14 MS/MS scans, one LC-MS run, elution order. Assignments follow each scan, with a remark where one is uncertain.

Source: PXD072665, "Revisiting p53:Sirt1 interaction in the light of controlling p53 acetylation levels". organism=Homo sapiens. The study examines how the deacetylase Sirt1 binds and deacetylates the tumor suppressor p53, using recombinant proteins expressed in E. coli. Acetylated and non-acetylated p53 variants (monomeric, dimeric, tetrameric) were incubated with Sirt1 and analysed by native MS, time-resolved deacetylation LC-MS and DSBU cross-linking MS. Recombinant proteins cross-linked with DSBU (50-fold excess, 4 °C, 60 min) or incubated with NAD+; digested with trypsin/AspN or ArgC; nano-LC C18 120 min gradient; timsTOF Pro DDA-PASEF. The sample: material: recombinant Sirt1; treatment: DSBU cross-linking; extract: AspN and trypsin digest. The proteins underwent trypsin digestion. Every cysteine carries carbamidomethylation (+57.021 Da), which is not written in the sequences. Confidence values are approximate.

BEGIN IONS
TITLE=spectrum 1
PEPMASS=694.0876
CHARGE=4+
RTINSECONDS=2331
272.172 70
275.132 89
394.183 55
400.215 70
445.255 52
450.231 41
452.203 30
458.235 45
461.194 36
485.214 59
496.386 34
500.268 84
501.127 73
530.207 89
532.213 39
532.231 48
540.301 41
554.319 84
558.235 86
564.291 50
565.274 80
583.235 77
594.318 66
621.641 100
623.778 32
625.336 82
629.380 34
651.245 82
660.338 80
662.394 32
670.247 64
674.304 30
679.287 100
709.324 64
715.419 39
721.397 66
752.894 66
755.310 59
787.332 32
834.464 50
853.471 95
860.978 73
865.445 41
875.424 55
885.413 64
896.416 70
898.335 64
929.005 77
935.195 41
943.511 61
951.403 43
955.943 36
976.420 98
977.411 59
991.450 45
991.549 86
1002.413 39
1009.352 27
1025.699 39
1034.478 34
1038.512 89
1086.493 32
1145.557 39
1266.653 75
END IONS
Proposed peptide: unidentified

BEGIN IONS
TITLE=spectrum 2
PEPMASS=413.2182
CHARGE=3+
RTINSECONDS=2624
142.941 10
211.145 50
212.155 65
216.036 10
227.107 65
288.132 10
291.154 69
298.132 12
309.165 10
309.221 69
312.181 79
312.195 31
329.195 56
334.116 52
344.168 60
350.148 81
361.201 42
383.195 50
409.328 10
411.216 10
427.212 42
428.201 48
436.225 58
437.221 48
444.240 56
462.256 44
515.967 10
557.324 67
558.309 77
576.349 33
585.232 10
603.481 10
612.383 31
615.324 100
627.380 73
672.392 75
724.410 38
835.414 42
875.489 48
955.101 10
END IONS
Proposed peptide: unassigned

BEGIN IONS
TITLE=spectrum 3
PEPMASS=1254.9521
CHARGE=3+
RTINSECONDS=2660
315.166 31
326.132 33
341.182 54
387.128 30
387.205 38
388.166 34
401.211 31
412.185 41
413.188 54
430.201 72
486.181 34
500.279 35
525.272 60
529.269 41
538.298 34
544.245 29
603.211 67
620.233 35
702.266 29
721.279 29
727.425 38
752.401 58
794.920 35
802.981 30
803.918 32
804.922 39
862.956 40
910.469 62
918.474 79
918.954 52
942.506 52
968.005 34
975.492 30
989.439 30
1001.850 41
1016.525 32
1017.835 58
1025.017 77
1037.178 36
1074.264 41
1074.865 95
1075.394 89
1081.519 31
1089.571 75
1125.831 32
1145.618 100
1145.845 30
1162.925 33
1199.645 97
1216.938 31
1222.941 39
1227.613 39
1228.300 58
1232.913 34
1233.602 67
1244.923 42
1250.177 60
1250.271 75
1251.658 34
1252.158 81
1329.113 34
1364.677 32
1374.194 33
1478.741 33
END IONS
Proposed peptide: NVESIAEQM[+15.9949]ENPDLKNVGSSTGEKNERTSVAGTVR
Probability correct: 60%
Competing matches: anything else 40%
Labelled peaks: 1145.62 [y22++]; 1252.16 [y24++ M+1]; 918.47 [y18++]; 1025.02 [y20++]; 430.20 [b4]; 525.27 [b5-H2O]; 752.40 [y14++]; 412.19 [b4-H2O]; 968.01 [y19++]; 538.30 [y10++]; 1251.66 [y24++]; 326.13 [b3-NH3]; 1016.53 [y20-NH3++]; 1364.68 [y26-NH3++]; 315.17 [a3]; 1216.94 [y34+++]

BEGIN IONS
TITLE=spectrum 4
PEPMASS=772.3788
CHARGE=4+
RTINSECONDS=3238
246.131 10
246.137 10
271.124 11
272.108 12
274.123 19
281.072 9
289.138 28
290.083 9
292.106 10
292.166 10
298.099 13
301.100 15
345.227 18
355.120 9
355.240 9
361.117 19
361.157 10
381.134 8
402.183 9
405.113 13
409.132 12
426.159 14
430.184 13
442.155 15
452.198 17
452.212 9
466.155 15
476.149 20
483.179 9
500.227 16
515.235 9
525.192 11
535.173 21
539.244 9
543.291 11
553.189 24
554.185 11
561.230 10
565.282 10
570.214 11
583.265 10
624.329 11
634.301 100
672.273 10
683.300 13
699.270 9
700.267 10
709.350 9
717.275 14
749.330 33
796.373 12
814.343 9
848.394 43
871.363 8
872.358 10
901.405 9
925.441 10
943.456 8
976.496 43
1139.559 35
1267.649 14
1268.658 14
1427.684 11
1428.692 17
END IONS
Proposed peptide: IIQCHGSFATASCLICKYKVDCEAVR
Probability correct: 90%
Modifications: only the fixed ones
Labelled peaks: 634.30 [y5]; 976.50 [y8]; 848.39 [y7]; 1139.56 [y9]; 749.33 [y6]; 476.15 [int(DCEA)]; 361.12 [int(CEA)]; 345.23 [y3]; 1428.69 [y11 M+1]; 452.20 [int(CKY)]; 442.16 [int(CHGS)]; 1268.66 [y10 M+1]; 1267.65 [y10]; 426.16 [int(QCH)]; 405.11 [int(DCE)]; 796.37 [b7]; 1427.68 [y11]; 361.16 [int(SCL)]; 925.44 [b8-H2O]; 565.28 [int(ICKY)]; 402.18 [int(IQC)]; 539.24 [int(IQCH)]; 483.18 [int(QCHG)]; 355.12 [int(CHG)]; 709.35 [b6]; 355.24 [b3]; 943.46 [b8]

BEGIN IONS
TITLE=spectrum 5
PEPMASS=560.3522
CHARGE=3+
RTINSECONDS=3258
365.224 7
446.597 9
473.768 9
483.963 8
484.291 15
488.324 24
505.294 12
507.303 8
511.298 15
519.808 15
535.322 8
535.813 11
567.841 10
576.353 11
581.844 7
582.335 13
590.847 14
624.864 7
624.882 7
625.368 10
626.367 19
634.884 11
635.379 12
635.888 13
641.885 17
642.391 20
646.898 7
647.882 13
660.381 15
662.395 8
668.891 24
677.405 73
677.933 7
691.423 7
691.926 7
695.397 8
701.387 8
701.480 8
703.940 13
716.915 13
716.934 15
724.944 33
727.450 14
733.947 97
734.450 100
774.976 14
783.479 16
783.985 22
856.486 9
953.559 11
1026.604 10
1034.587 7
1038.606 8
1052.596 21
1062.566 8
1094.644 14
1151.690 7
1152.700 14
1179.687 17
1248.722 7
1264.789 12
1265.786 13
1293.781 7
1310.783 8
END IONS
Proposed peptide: unknown

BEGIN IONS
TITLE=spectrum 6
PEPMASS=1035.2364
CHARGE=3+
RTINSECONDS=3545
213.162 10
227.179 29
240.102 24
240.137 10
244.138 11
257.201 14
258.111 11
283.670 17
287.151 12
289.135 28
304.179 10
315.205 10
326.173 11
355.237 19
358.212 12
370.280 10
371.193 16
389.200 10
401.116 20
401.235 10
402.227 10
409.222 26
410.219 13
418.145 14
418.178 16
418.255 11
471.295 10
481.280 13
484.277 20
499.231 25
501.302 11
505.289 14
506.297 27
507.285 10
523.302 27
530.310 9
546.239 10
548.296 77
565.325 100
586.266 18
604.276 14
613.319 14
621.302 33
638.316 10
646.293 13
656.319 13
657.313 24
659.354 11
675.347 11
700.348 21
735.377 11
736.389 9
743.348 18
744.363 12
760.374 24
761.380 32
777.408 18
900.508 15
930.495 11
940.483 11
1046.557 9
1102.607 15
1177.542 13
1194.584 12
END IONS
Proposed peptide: LLQECKKIIVLTGAGVSVSCGIPDFRSR
Probability correct: 90%
Modifications: only the fixed ones
Labelled peaks: 565.33 [y4]; 548.30 [y4-NH3]; 227.18 [b2]; 760.37 [y6-NH3]; 484.28 [b4]; 355.24 [b3]; 777.41 [y6]; 371.19 [int(LQE)]; 418.18 [int(ECK)]; 1102.61 [y21++]; 900.51 [b7]; 418.15 [int(QEC)]; 1177.54 [y10-NH3]; 1194.58 [y10]; 326.17 [int(IPD)]; 244.14 [y2-H2O]; 418.26 [y3]; 930.50 [y8-NH3]; 401.24 [y3-NH3]; 546.24 [int(QECK)]; 638.32 [y11-H2O++]; 389.20 [y6++]

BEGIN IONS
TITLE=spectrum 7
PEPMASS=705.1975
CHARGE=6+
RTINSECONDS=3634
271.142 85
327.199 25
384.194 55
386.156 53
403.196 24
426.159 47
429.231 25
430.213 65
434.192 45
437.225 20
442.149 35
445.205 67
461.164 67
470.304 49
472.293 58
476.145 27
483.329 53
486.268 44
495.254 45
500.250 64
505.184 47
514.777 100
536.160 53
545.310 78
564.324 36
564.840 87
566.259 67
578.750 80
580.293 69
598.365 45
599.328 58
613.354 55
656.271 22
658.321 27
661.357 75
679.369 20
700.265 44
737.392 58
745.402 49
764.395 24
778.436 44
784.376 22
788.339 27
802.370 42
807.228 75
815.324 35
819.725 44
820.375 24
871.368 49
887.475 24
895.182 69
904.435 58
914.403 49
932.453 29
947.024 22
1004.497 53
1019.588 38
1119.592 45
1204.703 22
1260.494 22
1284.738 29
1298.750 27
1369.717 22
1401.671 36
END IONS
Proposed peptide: none found

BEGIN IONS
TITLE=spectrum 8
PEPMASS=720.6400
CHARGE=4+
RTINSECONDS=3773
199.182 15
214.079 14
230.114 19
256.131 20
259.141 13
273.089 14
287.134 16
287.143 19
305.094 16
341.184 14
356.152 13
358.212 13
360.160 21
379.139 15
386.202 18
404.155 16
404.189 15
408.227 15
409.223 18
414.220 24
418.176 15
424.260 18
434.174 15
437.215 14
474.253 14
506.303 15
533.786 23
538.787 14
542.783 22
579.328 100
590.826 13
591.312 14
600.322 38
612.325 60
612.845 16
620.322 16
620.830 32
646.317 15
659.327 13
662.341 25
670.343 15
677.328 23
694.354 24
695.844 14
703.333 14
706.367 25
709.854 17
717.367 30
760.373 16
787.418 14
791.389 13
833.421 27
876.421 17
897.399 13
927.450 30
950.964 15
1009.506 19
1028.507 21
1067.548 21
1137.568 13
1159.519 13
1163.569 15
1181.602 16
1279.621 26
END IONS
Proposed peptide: IIVLTGAGVSVSCGIPDFRSRDGIYAR
Probability correct: 60%
Competing matches: anything else 40%
Labelled peaks: 579.33 [y5]; 612.33 [y10-NH3++]; 620.83 [y10++]; 833.42 [y7-NH3]; 414.22 [y10+++]; 694.35 [y6]; 677.33 [y6-NH3]; 1028.51 [y18++]; 230.11 [int(TGA)]; 409.22 [y3]; 287.13 [int(TGAG)]; 305.09 [int(SCG)]; 199.18 [a2]; 418.18 [int(SCGI)]; 434.17 [int(SVSC)]; 538.79 [y9-NH3++]

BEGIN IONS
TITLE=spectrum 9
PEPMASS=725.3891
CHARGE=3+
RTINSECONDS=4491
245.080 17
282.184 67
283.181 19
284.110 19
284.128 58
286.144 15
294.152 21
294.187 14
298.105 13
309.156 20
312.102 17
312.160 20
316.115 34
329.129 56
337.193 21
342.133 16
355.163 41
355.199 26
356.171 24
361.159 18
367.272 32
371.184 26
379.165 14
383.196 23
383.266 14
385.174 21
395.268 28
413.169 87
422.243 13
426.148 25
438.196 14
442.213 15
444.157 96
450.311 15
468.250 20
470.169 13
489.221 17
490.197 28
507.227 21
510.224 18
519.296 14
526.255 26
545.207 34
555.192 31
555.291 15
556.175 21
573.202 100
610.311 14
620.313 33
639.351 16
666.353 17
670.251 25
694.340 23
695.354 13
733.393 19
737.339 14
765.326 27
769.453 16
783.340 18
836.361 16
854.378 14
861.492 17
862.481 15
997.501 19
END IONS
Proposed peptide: LKFVSDATDNAARFNLTYK
Probability correct: 40%
Competing matches: RGGGNDRPQNNRPAAKPRGR 20%; anything else 40%
More than one peptide fits the precursor and some of the fragments.
Labelled peaks under the best match: 862.48 [b8]; 695.35 [b13++]

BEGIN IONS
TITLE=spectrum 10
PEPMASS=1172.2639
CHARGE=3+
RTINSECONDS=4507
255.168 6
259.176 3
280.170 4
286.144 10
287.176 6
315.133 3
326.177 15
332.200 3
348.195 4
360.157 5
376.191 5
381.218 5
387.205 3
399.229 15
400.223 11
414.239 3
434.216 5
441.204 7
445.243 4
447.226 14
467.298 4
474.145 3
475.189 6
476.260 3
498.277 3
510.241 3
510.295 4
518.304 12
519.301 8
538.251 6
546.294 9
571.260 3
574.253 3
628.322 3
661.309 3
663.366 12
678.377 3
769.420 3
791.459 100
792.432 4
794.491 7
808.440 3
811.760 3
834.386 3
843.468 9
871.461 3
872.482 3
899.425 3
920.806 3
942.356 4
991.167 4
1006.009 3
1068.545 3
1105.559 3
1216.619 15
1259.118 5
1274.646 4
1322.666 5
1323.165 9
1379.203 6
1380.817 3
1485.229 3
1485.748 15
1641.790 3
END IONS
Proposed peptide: LAVDFPDLPDPQAMFDIEYFRKDPRPFFK
Probability correct: 90%
Modifications: none
Labelled peaks: 791.46 [y6]; 1216.62 [y19++]; 399.23 [b4]; 546.29 [b5]; 843.47 [a8]; 1323.17 [y21++ M+1]; 538.25 [int(PDLPD)]; 1379.20 [y22++]; 360.16 [int(DFP)]; 376.19 [int(FDI)]; 381.22 [b4-H2O]; 1322.67 [y21++]; 1068.55 [y16++]; 871.46 [b8]

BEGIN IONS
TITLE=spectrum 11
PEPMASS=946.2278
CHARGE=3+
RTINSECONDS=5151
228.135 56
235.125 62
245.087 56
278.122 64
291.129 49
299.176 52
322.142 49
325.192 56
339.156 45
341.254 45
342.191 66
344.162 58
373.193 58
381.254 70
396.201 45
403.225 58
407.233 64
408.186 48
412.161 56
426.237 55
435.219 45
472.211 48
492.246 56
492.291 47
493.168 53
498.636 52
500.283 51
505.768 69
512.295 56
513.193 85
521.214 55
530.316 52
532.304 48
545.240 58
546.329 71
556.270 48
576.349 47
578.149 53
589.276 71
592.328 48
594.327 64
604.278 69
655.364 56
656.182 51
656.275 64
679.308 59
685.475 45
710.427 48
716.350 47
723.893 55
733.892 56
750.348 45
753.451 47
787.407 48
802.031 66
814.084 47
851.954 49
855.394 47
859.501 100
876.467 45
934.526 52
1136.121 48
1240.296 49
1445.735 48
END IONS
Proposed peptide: no confident match

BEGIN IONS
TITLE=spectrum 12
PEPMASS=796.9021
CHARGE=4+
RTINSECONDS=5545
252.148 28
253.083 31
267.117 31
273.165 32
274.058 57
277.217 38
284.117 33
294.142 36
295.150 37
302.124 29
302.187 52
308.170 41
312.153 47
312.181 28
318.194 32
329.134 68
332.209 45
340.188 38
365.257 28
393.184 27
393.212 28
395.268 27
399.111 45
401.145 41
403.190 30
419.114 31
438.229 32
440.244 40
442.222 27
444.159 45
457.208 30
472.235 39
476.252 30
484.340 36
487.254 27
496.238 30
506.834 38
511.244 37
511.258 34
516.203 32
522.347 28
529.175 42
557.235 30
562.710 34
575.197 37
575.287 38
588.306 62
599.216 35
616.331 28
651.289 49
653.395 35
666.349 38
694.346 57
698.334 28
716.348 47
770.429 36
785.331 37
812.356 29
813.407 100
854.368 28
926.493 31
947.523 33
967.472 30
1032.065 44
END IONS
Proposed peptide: CPADEPLAIMKPEIVFFGENLPEQFHR
Probability correct: 90%
Modifications: only the fixed ones
Labelled peaks: 813.41 [y6]; 329.13 [b3]; 716.35 [y5]; 444.16 [b4]; 295.15 [y2-NH3]; 926.49 [y7]; 967.47 [b9]; 312.18 [y2]; 698.33 [y5-H2O]; 854.37 [b8]; 442.22 [y3-NH3]

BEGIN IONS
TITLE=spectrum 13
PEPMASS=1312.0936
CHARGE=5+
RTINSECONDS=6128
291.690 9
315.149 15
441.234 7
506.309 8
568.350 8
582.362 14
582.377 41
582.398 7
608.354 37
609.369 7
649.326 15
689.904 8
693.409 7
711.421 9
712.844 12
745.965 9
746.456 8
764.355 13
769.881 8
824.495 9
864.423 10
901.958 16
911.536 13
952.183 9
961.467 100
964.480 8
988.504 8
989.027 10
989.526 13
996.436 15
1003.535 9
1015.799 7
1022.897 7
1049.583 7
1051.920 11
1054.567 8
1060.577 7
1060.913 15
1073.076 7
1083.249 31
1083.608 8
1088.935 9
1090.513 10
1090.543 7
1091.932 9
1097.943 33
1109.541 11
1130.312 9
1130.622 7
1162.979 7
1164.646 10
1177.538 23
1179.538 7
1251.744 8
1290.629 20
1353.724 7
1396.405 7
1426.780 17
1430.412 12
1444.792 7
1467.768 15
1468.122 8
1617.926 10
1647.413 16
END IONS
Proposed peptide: no reliable match

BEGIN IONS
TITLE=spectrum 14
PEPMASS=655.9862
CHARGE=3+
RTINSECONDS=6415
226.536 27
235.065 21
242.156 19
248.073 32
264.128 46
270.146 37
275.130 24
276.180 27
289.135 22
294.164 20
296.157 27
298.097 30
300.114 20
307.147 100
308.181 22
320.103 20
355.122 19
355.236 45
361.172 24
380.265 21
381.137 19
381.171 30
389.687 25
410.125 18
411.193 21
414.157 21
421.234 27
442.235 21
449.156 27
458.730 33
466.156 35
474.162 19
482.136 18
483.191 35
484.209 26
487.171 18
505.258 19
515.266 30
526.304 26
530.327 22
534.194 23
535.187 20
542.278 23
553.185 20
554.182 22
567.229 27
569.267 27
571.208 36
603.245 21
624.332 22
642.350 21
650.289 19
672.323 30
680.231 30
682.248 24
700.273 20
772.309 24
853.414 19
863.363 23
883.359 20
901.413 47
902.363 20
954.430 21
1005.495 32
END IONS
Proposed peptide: QAKMWRDLEQLMECK
Probability correct: 35%
Competing matches: anything else 65%
Labelled peaks: 307.15 [y2]; 901.41 [b14-H2O++]; 458.73 [b7++]; 515.27 [b8++]; 567.23 [y4]; 289.14 [y2-H2O]